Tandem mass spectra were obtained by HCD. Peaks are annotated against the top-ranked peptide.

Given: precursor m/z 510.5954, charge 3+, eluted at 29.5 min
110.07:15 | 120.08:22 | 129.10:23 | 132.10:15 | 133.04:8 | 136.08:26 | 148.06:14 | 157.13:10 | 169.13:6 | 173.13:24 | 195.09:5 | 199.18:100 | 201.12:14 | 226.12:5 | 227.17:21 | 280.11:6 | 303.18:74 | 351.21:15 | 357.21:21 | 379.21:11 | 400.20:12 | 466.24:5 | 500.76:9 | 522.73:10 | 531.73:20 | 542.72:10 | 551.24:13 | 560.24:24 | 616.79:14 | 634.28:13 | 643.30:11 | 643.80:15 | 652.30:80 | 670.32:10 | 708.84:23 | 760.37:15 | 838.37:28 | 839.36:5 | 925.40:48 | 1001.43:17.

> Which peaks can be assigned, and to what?
y2 +QR = 303.18; y5 +SED = 634.28; y7 +GF = 838.37; y8 +S = 925.40; y9^2 +H = 531.73; y10^2 +G = 560.24; y11^2 +L = 616.79; y12^2 +A = 652.30; y13^2 +I = 708.84; b2 +II = 227.17; y9-H2O^2 = 522.73; y10-H2O^2 = 551.24; y12-H2O^2 = 643.30; a2 = 199.18; int(GH) = 195.09; int(ALGH) = 379.21; H immonium = 110.07; F immonium = 120.08; y12-H2O^2 iso1 = 643.80

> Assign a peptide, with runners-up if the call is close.
IIALGHSGFSEDQR
Reliability: very strong, 99%
Runners-up: none found

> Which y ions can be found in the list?
y2, y5, y7, y8, y9, y10, y11, y12 and y13.

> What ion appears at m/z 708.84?
The ion y13^2 gives the peak at m/z 708.84; it corresponds to the last 13 residues (IALGHSGFSEDQR), charge 2+.